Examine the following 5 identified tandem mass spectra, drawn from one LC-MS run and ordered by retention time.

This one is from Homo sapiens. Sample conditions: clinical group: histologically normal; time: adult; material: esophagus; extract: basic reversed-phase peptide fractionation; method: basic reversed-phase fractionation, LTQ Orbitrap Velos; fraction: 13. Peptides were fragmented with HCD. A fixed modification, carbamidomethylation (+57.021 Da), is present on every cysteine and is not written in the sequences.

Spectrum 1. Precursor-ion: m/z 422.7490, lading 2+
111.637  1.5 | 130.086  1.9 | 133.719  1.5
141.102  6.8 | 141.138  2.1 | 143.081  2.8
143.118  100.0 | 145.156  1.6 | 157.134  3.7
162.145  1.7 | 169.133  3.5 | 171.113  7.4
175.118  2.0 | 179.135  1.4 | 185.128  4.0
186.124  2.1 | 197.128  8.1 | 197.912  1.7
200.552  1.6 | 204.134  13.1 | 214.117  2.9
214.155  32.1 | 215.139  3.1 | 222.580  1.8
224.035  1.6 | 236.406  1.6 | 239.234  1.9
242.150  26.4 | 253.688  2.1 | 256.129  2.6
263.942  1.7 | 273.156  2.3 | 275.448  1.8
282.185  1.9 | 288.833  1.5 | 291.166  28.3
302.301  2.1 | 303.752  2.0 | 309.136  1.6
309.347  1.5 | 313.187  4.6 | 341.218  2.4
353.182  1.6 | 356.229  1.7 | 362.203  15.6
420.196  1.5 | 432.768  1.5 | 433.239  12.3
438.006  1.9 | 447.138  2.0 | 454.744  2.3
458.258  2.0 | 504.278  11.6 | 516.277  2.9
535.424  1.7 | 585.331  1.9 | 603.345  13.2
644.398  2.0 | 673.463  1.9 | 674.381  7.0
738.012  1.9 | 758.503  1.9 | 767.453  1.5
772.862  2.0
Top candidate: (ac)-KAVAAASKG (98%)
Modified residues: acetylation on the N-terminus
Peak identities: y2 at 204.134; y3 at 291.166; y4 at 362.203; y5 at 433.239; y6 at 504.278; y7 at 603.345; y8 at 674.381; b1 at 171.113; b2 at 242.150; b3 at 341.218; y2-18 at 186.124; y3-18 at 273.156; y7-18 at 585.331; a1 at 143.118; a2 at 214.155; internal-AA at 143.081; internal-AAA at 214.117; internal-AVAA at 313.187

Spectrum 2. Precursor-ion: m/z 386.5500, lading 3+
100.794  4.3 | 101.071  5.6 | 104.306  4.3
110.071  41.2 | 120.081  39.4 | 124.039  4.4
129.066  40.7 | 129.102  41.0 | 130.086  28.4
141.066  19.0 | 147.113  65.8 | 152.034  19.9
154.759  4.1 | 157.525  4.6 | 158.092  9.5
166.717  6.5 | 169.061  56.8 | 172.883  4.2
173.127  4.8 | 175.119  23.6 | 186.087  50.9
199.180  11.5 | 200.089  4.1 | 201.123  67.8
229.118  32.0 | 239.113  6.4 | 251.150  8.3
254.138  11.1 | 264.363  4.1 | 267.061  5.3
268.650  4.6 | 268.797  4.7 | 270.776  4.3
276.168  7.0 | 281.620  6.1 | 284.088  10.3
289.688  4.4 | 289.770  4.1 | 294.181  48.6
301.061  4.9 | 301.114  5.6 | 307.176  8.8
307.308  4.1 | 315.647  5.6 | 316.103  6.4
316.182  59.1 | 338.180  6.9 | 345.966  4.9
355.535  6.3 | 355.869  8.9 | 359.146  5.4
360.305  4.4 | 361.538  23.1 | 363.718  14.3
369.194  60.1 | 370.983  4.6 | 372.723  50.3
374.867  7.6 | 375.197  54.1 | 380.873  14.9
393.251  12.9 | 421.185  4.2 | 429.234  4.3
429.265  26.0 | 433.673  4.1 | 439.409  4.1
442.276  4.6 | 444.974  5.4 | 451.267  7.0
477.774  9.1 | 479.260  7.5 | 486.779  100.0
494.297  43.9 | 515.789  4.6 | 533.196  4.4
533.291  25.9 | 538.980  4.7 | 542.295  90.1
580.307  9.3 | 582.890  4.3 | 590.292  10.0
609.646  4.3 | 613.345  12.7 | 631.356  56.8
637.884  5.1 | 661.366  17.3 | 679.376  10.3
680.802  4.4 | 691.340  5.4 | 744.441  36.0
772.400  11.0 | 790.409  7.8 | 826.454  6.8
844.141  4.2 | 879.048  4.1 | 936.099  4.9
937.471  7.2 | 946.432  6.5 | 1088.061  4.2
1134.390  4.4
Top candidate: GQDLLHTVFK (99%)
Modified residues: none
Peak identities: y1 at 147.113; y2 at 294.181; y3 at 393.251; y4 at 494.297; y5 at 631.356; y5^2 at 316.182; y6 at 744.441; y6^2 at 372.723; y7^2 at 429.265; y8^2 at 486.779; b2 at 186.087; b3 at 301.114; y1-18 at 129.102; y1-17 at 130.086; y2-18 at 276.168; y5-18 at 613.345; y5-18^2 at 307.176; y6-18^2 at 363.718; y8-18^2 at 477.774; y9-17^2 at 542.295; b2-17 at 169.061; b3-17 at 284.088; a2 at 158.092; prec-17^3 at 380.873; internal-TV-28 at 173.127; internal-TV at 201.123; internal-DL at 229.118; internal-HT at 239.113; internal-LH at 251.150; internal-HTV at 338.180; internal-LHTV at 451.267; internal-DLLH at 479.260; immonium Q at 101.071; immonium H at 110.071; immonium F at 120.081

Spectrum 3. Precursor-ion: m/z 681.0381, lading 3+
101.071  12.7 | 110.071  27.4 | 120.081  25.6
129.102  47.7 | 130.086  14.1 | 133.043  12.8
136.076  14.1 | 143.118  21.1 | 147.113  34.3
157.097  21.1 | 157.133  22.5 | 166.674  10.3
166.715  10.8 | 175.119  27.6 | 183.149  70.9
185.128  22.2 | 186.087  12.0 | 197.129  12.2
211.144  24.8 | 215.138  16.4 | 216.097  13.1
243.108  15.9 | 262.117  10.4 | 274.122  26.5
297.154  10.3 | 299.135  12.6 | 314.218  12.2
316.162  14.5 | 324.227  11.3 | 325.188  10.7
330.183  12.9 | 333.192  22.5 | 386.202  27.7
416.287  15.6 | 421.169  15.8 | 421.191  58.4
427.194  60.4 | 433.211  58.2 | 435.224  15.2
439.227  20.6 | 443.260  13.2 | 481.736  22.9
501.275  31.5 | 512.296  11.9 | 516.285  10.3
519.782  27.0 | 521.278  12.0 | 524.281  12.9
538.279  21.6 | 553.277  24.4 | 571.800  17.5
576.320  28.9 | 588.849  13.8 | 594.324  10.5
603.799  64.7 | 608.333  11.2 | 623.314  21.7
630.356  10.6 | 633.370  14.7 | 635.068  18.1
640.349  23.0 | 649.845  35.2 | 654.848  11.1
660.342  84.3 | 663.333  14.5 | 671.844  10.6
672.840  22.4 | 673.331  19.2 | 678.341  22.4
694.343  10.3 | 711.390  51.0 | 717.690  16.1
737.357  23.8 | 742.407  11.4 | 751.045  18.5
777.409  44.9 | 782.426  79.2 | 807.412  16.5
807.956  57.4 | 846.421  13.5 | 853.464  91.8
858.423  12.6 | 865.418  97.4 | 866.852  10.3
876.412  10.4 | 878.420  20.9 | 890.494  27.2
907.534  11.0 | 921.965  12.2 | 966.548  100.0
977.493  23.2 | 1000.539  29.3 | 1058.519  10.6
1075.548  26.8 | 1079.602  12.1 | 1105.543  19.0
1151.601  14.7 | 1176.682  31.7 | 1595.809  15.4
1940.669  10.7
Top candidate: PSNQPVNQPILAAAQSLHR (99%)
Modified residues: none
Peak identities: y1 at 175.119; y4 at 512.296; y5 at 640.349; y6 at 711.390; y7 at 782.426; y8 at 853.464; y9 at 966.548; y11 at 1176.682; y11^2 at 588.849; y15^2 at 807.956; b3 at 299.135; b4 at 427.194; b6 at 623.314; b7 at 737.357; b8 at 865.418; b10 at 1075.548; b10-17 at 1058.519; a2 at 157.097; internal-PIL at 324.227; internal-QPV at 325.188; internal-NQPV at 439.227; immonium Q at 101.071; immonium H at 110.071

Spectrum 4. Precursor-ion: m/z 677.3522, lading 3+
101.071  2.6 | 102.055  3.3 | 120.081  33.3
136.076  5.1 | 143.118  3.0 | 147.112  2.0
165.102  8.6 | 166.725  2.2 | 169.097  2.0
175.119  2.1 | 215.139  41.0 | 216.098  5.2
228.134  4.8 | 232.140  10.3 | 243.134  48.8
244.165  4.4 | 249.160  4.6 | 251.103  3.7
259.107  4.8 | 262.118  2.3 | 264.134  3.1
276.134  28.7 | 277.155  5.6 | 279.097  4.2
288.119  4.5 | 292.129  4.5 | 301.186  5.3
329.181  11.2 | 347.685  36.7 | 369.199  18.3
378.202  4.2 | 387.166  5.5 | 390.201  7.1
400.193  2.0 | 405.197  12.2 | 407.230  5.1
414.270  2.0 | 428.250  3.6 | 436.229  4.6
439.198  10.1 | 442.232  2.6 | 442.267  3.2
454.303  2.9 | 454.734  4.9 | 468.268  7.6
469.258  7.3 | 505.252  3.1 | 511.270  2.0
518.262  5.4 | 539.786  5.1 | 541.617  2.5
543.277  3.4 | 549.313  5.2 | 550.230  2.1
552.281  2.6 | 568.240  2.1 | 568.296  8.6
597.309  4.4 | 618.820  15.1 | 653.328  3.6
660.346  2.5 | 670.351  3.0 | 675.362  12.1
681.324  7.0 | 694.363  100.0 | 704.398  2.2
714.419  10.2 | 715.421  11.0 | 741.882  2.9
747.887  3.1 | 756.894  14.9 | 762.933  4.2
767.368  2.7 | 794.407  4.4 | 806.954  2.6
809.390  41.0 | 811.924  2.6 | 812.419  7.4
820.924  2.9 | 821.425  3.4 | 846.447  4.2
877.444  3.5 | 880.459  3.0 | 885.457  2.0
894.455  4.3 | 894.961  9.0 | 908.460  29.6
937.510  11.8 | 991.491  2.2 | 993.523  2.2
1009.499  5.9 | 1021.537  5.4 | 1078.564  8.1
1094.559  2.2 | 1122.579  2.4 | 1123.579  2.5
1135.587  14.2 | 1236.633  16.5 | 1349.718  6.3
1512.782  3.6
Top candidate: LEFQYLTGGLVDPEVHGR (99%)
Modified residues: none
Peak identities: y1 at 175.119; y2 at 232.140; y3 at 369.199; y4 at 468.268; y5 at 597.309; y6 at 694.363; y6^2 at 347.685; y7 at 809.390; y7^2 at 405.197; y8 at 908.460; y8^2 at 454.734; y9 at 1021.537; y9^2 at 511.270; y10 at 1078.564; y10^2 at 539.786; y11 at 1135.587; y11^2 at 568.296; y12 at 1236.633; y12^2 at 618.820; y13 at 1349.718; y13^2 at 675.362; y14 at 1512.782; y14^2 at 756.894; y15^2 at 820.924; y16^2 at 894.455; b2 at 243.134; b3 at 390.201; b4 at 518.262; b5 at 681.324; b6 at 794.407; b9 at 1009.499; b10 at 1122.579; y14-18^2 at 747.887; y15-18^2 at 811.924; y16-18^2 at 885.457; b7-18 at 877.444; b9-18 at 991.491; a2 at 215.139; a5 at 653.328; internal-TGG at 216.098; internal-GGL at 228.134; internal-YL-28 at 249.160; internal-QY-28 at 264.134; internal-FQ at 276.134; internal-YL at 277.155; internal-QY at 292.129; internal-LTGG at 329.181; internal-YLT at 378.202; internal-FQY at 439.198; internal-FQYL at 552.281; internal-EFQY at 568.240; immonium Q at 101.071; immonium E at 102.055; immonium F at 120.081; immonium Y at 136.076; y15^2+i at 821.425; y16^2+i at 894.961; b10+i at 1123.579

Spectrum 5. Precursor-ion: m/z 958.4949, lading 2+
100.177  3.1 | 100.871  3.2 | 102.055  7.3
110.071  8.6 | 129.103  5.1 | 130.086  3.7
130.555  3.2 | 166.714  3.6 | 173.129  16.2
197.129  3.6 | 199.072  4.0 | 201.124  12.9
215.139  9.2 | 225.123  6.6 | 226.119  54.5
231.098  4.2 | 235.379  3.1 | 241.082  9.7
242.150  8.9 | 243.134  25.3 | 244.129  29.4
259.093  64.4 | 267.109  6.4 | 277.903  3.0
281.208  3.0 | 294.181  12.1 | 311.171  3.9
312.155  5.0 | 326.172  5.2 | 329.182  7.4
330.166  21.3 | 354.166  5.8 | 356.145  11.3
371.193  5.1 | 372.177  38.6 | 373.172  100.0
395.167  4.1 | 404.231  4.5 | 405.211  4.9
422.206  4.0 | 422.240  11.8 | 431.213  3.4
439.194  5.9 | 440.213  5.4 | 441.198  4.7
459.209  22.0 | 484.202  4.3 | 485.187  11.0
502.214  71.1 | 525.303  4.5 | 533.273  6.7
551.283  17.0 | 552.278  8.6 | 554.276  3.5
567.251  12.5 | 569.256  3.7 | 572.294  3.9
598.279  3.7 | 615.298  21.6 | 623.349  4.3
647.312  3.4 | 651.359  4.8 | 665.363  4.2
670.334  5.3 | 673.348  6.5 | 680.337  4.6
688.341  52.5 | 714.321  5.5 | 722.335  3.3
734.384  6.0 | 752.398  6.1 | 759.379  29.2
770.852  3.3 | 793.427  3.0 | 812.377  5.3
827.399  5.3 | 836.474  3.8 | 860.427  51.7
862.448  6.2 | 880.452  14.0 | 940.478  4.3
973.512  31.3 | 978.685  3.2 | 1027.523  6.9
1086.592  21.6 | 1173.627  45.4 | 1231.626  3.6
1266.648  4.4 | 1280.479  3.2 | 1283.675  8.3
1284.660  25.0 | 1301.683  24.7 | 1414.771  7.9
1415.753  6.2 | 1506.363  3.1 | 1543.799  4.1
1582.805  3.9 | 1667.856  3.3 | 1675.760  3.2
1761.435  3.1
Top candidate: (carb)-SIEEIQSLITAHEQFK (99%)
Modified residues: carbamylation on the N-terminus
Peak identities: y2 at 294.181; y3 at 422.240; y4 at 551.283; y5 at 688.341; y6 at 759.379; y7 at 860.427; y8 at 973.512; y9 at 1086.592; y10 at 1173.627; y11 at 1301.683; y12 at 1414.771; y13 at 1543.799; b2 at 244.129; b3 at 373.172; b4 at 502.214; b5 at 615.298; y1-18 at 129.103; y1-17 at 130.086; y3-18 at 404.231; y3-17 at 405.211; y4-18 at 533.273; y5-18 at 670.334; y11-18 at 1283.675; y11-17 at 1284.660; b2-18 at 226.119; b4-18 at 484.202; b7-18 at 812.377; internal-SL-28 at 173.129; internal-IT-18 at 197.129; internal-SL at 201.124; internal-IT at 215.139; internal-IE-18 at 225.123; internal-EE-28 at 231.098; internal-EE-18 at 241.082; internal-IQ at 242.150; internal-IE at 243.134; internal-EE at 259.093; internal-HE at 267.109; internal-IQS-18 at 311.171; internal-IQS at 329.182; internal-IEE-18 at 354.166; internal-EIQ at 371.193; internal-IEE at 372.177; internal-HEQ at 395.167; internal-TAHE at 439.194; immonium E at 102.055; immonium H at 110.071